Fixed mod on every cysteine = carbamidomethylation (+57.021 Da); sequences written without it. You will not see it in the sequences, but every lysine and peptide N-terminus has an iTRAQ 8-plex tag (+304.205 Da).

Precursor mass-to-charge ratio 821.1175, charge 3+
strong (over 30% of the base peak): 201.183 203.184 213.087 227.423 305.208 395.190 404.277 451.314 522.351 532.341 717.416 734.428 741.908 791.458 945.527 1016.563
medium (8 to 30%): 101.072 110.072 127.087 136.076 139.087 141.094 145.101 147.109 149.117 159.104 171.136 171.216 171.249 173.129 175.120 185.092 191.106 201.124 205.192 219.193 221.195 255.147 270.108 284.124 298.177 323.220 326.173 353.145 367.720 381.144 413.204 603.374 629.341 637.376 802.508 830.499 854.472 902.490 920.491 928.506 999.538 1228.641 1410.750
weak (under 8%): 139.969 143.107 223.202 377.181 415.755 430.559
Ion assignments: imm Q = 101.072; int IS-CO = 173.129; int PD-CO = 185.092; int IS = 201.124; int PD = 213.087; int GPD = 270.108; int DAP = 284.124; y4++ = 367.720; b1 = 404.277; int PDIS = 413.204; y1 = 451.314; y2 = 522.351; b2 = 532.341; b3 = 603.374; y3 = 637.376; b4 = 717.416; y4 = 734.428; y5 = 791.458; a5 = 802.508; b5 = 830.499; y6-H2O = 902.490; y6 = 920.491; b6-NH3 = 928.506; b6 = 945.527; b7-NH3 = 999.538; b7 = 1016.563; b9 = 1228.641; b11-H2O = 1410.750
Top hit: VQANLDAPDISIEGPDAK (0.99)
Monoisotopic mass: 2460.3321 Da | Error: -0.6 ppm | Share of listed intensity explained: 61% | Bonds covered: 14 of 17 | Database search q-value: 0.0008 | Protein: AHNAK nucleoprotein (AHNAK, A0A452EQJ4) | Residues: 4706-4723 | Precursor neutral mass: 2460.331 Da

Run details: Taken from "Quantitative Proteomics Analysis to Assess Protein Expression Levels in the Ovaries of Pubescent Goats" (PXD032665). The sample is from Capra hircus. Ovarian proteins extracted, trypsin digested, iTRAQ labelled and pooled; Easy-nLC 1200 C18 nano-LC (60 min gradient) coupled to Orbitrap Exploris 480, nano-ESI positive, data-dependent acquisition with HCD. Sample details: strain: Anhui white goat; material: ovary; itraq mix: prepubertal and pubertal ovaries. Cleaved with trypsin.